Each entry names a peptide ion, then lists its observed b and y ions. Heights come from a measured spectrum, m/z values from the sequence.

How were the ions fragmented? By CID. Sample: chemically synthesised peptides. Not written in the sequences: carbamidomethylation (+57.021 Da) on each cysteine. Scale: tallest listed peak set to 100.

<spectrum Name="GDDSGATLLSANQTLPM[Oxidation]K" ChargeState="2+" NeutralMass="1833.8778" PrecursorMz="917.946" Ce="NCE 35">
<mz_values>391.201 1005.503 1444.691 1118.587 830.389 1332.719 504.285 1231.672 847.434 717.305 605.333 1331.607 988.458 733.391 1102.501 1230.560 294.148 503.173 604.221 774.409 889.435 1688.780 559.797 702.382 1403.756</mz_values>
<intensity_values>100 77 73 44 33 22 21 21 18 16 13 13 10 8 6 6 3 3 3 2 2 2 1 1 1</intensity_values>
<ion>"y3" "y9" "b15" "y10" "b9" "y12" "y4" "y11" "y7" "b8" "y5" "b14" "b11" "y6" "b12" "b13" "y2" "b6" "b7" "y15^2" "y17^2" "b17" "y10^2" "y13^2" "y13"</ion>
</spectrum>

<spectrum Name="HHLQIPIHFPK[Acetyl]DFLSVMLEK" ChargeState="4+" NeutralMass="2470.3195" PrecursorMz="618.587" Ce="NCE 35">
<mz_values>826.938 706.380 753.404 551.628 819.464 502.605 589.323 921.995 520.280 883.480 562.312 695.891 464.263 315.180 410.236 733.075 242.806 483.770 516.268 258.638 389.239 488.777 629.352 775.745 966.533 353.694 610.838 926.996 976.548 260.644 275.125 276.155 499.267 541.284 651.356 652.694 778.761 978.537 1042.566 1081.560 388.209 816.926 1042.051</mz_values>
<intensity_values>100 63 61 31 25 23 22 16 13 13 11 9 8 6 6 6 5 5 5 4 4 4 4 4 4 3 3 3 3 2 2 2 2 2 2 2 2 2 2 2 1 1 1</intensity_values>
<ion>"b13^2" "y6" "b12^2" "b13^3" "y7" "b12^3" "b14^3" "y15^2" "y4" "b14^2" "b9^2" "b11^2" "b11^3" "b5^2" "y7^2" "y18^3" "b6^3" "y8^2" "b4" "b4^2" "y3" "b8^2" "b5" "b19^3" "y8" "y6^2" "b10^2" "b15^2" "b8" "y4^2" "b2" "y2" "y12^3" "y9^2" "b16^3" "y16^3" "y19^3" "y16^2" "y17^2" "y9" "b3" "y13^2" "b17^2"</ion>
</spectrum>

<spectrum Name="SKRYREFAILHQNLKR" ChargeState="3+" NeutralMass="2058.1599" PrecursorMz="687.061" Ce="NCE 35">
<mz_values>943.031 658.399 795.458 908.542 701.391 632.862 822.442 844.473 398.233 410.725 530.341 576.320 878.984 1021.627 511.317 765.420 519.778 1239.732 346.204 454.775 484.259 922.524 372.235 620.370 1092.664 303.214 329.703 416.298 1368.775</mz_values>
<intensity_values>100 25 23 12 11 10 10 10 7 7 7 7 7 7 6 6 4 4 3 3 3 3 2 2 2 1 1 1 1</intensity_values>
<ion>"b15^2" "y5" "y6" "y7" "b11^2" "b10^2" "b13^2" "y13^2" "y6^2" "b6^2" "y4" "b9^2" "b14^2" "y8" "y8^2" "b12^2" "b8^2" "y10" "b5^2" "y7^2" "b7^2" "y14^2" "b3" "y10^2" "y9" "y2" "y5^2" "y3" "y11"</ion>
</spectrum>

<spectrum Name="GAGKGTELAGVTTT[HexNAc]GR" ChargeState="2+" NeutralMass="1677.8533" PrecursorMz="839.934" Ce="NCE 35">
<mz_values>738.363 894.453 785.415 941.505 714.378 965.490 1078.574 1365.686 601.294 637.315</mz_values>
<intensity_values>100 4 3 3 2 2 2 2 1 1</intensity_values>
<ion>"y5" "y7" "b9" "b11" "b8" "y8" "y9" "y12" "b7" "y4"</ion>
</spectrum>

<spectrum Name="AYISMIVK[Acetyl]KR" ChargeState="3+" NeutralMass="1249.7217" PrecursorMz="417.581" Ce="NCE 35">
<mz_values>508.818 452.276 235.108 348.192 590.350 408.760</mz_values>
<intensity_values>100 20 13 3 3 2</intensity_values>
<ion>"y8^2" "y7^2" "b2" "b3" "y9^2" "y6^2"</ion>
</spectrum>